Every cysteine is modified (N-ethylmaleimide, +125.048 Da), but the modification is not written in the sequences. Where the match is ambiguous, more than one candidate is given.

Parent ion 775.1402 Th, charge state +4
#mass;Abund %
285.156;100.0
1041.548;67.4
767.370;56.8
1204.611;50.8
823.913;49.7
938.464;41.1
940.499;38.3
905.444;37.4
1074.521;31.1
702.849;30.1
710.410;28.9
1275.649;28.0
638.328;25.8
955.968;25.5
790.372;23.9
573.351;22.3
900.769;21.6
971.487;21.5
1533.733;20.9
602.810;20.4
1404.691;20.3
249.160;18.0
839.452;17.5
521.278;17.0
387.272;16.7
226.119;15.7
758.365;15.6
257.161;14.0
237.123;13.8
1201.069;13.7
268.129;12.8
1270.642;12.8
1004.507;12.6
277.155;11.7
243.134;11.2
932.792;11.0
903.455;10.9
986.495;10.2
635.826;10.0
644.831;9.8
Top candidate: NAVIGNKDFDLTYLEEAYTTEHWLVR (very strong, 99%)
Modifications: none; Monoisotopic mass: 3096.5193 Da; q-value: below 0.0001; Source protein: dolichyl-diphosphooligosaccharide--protein glycotransferase (Stt3B, Q7KN63); Position in protein: 718-743; Organism: Drosophila melanogaster; Order not shown by the fragments: N1-A2, G5-K7, D8-D10, L24-R26
Annotated peaks:
387.272  y3
573.351  y4
710.410  y5
839.452  y6
940.499  y7
1041.548  y8
521.278  y8++
1204.611  y9
602.810  y9++
1275.649  y10
638.328  y10++
1404.691  y11
702.849  y11++
1533.733  y12
767.370  y12++
823.913  y13++
905.444  y14++
955.968  y15++
1201.069  y19++
900.769  y22+++
938.464  y23+++
971.487  y24+++
285.156  b3
1074.521  b10
644.831  b12++
758.365  y12-H2O++
268.129  b3-NH3
1270.642  b12-H2O
635.826  b12-H2O++
257.161  a3
243.134  LE internal
249.160  YL-CO internal
277.155  YL internal

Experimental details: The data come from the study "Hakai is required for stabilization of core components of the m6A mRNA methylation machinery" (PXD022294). Organism(s): Drosophila melanogaster. Experimental condition: strain: S2R+; material: cells; genotype: control knockdown (lacZ dsRNA). Proteolysis: trypsin. The spectra come from Q Exactive Plus, and fragmentation was by HCD.